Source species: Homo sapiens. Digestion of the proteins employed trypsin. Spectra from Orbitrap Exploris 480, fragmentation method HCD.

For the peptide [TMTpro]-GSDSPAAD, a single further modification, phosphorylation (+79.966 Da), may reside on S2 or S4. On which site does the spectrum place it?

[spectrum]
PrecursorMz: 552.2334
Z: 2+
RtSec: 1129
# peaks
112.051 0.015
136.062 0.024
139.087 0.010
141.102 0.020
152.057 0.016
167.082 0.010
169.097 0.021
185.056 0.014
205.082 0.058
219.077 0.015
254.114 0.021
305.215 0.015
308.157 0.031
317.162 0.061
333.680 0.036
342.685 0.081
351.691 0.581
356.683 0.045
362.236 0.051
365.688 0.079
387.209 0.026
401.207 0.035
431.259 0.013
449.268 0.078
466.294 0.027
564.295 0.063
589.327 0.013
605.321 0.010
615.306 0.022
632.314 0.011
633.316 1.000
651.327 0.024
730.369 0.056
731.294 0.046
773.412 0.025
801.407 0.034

Judged by b2 at 449.268 and b3 at 564.295, the fit is to S4 and not to S2. The peptide is [TMTpro]-GSDS[Phospho]PAAD, with the modification on S4.

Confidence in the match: 99%
Peak annotations: b4-H3PO4 633.316, b2 449.268, b3 564.295, y2 205.082, b5-H3PO4 730.369, b1 362.236, b4 731.294, b6-H3PO4 801.407, int(PA) 169.097, int(PA-CO) 141.102, tag ion 305.215, b2-H2O 431.259